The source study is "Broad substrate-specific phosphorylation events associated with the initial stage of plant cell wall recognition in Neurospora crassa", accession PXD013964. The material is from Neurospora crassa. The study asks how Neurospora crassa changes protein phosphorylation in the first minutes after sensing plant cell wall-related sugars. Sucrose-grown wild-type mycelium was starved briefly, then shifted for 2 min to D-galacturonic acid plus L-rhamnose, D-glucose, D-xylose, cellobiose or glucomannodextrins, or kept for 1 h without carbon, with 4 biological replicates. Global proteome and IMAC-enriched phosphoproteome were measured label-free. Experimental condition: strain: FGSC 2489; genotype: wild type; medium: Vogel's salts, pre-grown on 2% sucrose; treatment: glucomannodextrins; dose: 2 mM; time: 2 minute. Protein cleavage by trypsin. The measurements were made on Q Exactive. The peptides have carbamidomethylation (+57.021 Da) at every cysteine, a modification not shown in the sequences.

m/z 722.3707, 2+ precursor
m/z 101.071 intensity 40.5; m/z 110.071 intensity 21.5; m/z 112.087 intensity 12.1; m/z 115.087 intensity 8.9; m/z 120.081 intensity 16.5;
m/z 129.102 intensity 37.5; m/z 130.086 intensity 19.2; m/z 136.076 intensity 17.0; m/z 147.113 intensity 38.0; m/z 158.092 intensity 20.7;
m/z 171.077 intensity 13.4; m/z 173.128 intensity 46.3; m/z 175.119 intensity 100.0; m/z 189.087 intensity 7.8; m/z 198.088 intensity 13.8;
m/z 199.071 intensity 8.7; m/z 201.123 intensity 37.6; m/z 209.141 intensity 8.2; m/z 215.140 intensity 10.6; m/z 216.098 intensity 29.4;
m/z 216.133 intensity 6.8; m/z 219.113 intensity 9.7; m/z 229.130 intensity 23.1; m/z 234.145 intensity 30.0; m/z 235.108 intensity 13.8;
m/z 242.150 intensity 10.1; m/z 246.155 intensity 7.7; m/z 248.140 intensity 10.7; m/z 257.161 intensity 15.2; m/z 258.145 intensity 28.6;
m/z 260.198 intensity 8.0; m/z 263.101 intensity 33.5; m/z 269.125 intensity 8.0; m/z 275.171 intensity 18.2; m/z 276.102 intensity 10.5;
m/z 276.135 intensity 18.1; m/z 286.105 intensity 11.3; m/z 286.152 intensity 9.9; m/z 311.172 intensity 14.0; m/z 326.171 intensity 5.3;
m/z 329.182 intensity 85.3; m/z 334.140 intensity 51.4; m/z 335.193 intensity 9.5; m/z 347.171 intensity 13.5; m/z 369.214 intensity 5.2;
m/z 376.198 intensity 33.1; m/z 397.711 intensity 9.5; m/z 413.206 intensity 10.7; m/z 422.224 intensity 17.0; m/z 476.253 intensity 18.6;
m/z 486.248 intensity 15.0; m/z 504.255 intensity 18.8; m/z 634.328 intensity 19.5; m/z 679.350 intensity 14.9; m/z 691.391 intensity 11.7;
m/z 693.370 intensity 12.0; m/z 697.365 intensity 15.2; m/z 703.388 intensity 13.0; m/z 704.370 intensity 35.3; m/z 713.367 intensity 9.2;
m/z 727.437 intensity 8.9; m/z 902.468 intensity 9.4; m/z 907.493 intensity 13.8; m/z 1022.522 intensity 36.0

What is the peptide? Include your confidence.
ERLPGGSPLDSTSK
Chance of being right: 99%
Other possibilities: none close

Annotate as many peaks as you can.
112.087 imm(R-NH3) | 129.102 y1-H2O | 130.086 y1-NH3 | 147.113 y1 | 216.133 y2-H2O | 234.145 y2 | 269.125 b2-NH3 | 286.152 b2 | 335.193 y3 | 397.711 b8^2+ | 422.224 y4 | 679.350 b7-H2O | 697.365 b7 | 713.367 precursor-H2O^2+ | 907.493 b9 | 1022.522 b10

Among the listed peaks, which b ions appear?
b2, b7, b8, b9 and b10.

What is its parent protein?
Elongation factor 2 (cot-3, Q96X45), residues 803 to 816.

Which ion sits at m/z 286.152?
Identity of m/z 286.152: b2 - the first 2 residues (ER), charge 1+.

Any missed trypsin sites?
Cleavage was missed after R2, for a total of 1.